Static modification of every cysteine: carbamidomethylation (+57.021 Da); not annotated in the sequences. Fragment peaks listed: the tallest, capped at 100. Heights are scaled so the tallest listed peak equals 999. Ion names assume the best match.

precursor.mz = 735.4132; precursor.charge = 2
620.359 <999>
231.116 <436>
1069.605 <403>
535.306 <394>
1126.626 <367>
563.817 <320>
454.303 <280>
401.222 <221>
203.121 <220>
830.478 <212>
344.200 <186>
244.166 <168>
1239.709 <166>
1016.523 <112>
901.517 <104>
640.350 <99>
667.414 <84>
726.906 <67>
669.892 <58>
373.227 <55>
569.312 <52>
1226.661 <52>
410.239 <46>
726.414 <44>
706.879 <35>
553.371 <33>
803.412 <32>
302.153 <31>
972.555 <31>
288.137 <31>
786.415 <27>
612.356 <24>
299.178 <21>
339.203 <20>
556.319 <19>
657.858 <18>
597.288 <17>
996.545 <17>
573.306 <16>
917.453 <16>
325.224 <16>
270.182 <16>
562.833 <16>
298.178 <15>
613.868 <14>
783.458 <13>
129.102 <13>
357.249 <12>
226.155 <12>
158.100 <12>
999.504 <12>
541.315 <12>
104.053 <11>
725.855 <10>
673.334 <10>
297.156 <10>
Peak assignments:
| m/z | ion |
|---|---|
| 244.166 | y2 +PK |
| 357.249 | y3 +L |
| 454.303 | y4 +P |
| 553.371 | y5 +V |
| 667.414 | y6 +N |
| 830.478 | y7 +Y |
| 901.517 | y8 +A |
| 972.555 | y9 +A |
| 1069.605 | y10 +P |
| 535.306 | y10++ |
| 1126.626 | y11 +G |
| 563.817 | y11++ |
| 1239.709 | y12 +L |
| 620.359 | y12++ |
| 669.892 | y13++ +V |
| 231.116 | b2 +MV |
| 344.200 | b3 +L |
| 401.222 | b4 +G |
| 569.312 | b6 +PA |
| 640.350 | b7 +A |
| 803.412 | b8 +Y |
| 917.453 | b9 +N |
| 1016.523 | b10 +V |
| 1226.661 | b12 +PL |
| 129.102 | y1-H2O |
| 226.155 | y2-H2O |
| 999.504 | b10-NH3 |
| 203.121 | a2 |
| 373.227 | a4 |
| 541.315 | a6 |
| 612.356 | a7 |
| 726.414 | prec-H2O++ |
| 726.906 | prec-NH3++ |
| 270.182 | internal VLG |
| 297.156 | internal GPAA |
| 339.203 | internal LGPA |
| 104.053 | Imm-M |
Candidate: MVLGPAAYNVPLPK (0.99)
Modifications: none; Molecular formula: C69H112N16O17S; Theoretical neutral mass: 1468.8112 Da; Share of listed intensity explained: 93%; Bond coverage: 12 of 13; Order not fixed by the main ion series: P13-K14

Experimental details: Experimental condition: run type: standard. Fragmentation by HCD. The sample consists of synthetic peptides.